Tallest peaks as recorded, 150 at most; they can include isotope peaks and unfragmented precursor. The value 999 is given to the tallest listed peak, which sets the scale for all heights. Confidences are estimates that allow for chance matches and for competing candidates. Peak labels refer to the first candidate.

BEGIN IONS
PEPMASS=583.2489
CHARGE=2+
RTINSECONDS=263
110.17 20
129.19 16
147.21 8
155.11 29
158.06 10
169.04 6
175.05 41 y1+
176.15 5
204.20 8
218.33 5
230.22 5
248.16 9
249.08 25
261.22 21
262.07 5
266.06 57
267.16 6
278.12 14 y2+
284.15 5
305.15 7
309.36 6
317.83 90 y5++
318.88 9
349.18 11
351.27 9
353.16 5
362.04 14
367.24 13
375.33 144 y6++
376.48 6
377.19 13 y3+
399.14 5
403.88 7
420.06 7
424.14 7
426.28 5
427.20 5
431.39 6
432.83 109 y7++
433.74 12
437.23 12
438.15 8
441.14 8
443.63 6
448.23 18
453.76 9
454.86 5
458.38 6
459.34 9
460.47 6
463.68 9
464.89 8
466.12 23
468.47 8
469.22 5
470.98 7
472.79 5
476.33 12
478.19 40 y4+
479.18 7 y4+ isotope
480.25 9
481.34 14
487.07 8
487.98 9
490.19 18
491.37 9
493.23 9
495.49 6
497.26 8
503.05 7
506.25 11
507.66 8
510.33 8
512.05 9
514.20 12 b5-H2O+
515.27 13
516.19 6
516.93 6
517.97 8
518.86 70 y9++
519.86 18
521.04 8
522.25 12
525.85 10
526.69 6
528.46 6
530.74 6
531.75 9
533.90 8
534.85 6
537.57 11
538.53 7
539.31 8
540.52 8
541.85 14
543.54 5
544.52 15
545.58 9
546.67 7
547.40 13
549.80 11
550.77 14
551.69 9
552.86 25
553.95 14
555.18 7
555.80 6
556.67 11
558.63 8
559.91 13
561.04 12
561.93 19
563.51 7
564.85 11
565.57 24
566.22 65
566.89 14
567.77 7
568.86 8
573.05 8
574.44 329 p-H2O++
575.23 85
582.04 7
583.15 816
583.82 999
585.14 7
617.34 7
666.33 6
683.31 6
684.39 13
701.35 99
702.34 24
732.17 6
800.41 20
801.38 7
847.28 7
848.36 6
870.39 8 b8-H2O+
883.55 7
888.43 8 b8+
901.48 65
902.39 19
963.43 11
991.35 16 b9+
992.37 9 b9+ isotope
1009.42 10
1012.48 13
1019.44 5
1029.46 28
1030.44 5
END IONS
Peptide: EGDDDRTVCR (prob. 0.99)
Molecular formula: C43H72N16O20S
Monoisotopic mass: 1164.4829 Da
Precursor error: +0.3 ppm
Explained intensity: 21%
Bond coverage: 8 of 9
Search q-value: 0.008
Organism: Homo sapiens

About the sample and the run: In terms of species, the sample is from Homo sapiens. Cleavage enzyme: trypsin. Acquisition details: instrument Orbitrap Fusion Lumos, fragmentation HCD. Fragments were measured at unit resolution, so match them within 0.5 m/z.